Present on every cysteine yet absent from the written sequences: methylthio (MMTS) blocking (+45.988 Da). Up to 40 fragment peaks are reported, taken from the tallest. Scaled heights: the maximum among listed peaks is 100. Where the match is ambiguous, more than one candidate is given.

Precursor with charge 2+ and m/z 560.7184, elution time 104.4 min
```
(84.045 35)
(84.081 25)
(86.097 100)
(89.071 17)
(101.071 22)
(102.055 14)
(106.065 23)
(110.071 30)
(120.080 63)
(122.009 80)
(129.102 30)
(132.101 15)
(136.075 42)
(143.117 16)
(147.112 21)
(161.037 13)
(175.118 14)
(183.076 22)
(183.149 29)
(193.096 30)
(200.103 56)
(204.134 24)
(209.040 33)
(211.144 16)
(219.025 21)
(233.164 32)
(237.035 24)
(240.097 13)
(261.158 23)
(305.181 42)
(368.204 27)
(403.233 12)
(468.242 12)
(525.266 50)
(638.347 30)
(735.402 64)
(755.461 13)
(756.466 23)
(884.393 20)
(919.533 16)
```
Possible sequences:
#1 CSCPLGYTGK - 0.99
Modifications: only the fixed ones; Chemical formula: C45H73N11O14S4; Calculated mass: 1119.4221 Da; Precursor error: +0.1 ppm; Bonds covered: 8 of 9; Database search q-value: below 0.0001; From protein: Neurogenic locus notch homolog protein 2 (NOTCH2, Q04721); Position in protein: 1049-1058; Protein's organism: Homo sapiens; Measured neutral mass: 1119.422 Da
Assigned peaks:
K-NH3 immonium	84.081
L/I immonium	86.097
a1	122.009
y1-H2O	129.102
Y immonium	136.075
y1	147.112
int. PL-CO	183.149
y2	204.134
a2	209.040
int. PL	211.144
b2-H2O	219.025
b2	237.035
y3	305.181
y7^2+	368.204
y4	468.242
y5	525.266
y6	638.347
y7	735.402
y8	884.393

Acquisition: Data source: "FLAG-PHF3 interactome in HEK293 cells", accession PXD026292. Sampled organism(s): Homo sapiens. Recorded for this sample: strain: HEK293T; material: cells (anti-FLAG immunoprecipitate); treatment: empty vector control; time: 48 h after transfection; extract: glycine eluate, trypsin digest. Digestion protease: trypsin. The spectra come from Q Exactive, and fragmentation was by HCD.